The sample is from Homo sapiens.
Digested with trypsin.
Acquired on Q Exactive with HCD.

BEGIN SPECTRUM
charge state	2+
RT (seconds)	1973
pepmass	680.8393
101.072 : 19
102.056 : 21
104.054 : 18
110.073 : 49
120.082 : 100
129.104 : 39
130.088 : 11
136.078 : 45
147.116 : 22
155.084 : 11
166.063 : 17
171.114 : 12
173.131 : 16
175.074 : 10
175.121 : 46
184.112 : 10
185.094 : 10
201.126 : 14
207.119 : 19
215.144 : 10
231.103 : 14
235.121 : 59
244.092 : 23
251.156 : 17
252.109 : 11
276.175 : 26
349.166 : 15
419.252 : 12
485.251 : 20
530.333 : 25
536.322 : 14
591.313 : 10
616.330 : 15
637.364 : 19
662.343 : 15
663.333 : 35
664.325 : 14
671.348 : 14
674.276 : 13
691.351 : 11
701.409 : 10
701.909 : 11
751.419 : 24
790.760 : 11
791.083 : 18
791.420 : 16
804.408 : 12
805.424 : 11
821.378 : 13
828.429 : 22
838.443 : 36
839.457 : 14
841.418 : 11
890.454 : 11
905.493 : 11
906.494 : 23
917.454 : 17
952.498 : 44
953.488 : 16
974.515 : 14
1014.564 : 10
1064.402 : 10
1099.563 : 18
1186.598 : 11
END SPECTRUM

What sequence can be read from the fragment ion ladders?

Taking the precursor at m/z 680.8393 with its charge of 2+, we get a neutral mass of 1359.664 Da.

y series, C-terminal end first, starting from the mass of water plus a proton (19.018):
y1 175.121: +156.103 = R
y2 276.175: +101.054 = T
y4 536.322: +260.147 = possibly F + L/I (order not shown)
y5 637.364: +101.042 = T
y6 751.419: +114.055 = N
y7 838.443: +87.024 = S
y8 952.498: +114.055 = N
y9 1099.563: +147.065 = F
y10 1186.598: +87.035 = S
MH+ - last y ion: 174.07 = possibly S + S

From these steps alone: {174.07}SFNSNT{260.147}TR.

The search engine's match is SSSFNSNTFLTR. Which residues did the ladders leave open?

174.07: SS, 174.064 by calculation
260.147: FL, 260.152 by calculation
Its calculated mass is 1359.642 Da, and the precursor gives 1359.664.

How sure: 99%
Matched peaks: {"120.08": "F immonium", "175.12": "y1", "952.50": "y8", "838.44": "y7", "276.18": "y2", "751.42": "y6", "244.09": "b3-H2O", "637.36": "y5", "1099.56": "y9", "536.32": "y4", "1186.60": "y10", "175.07": "b2"}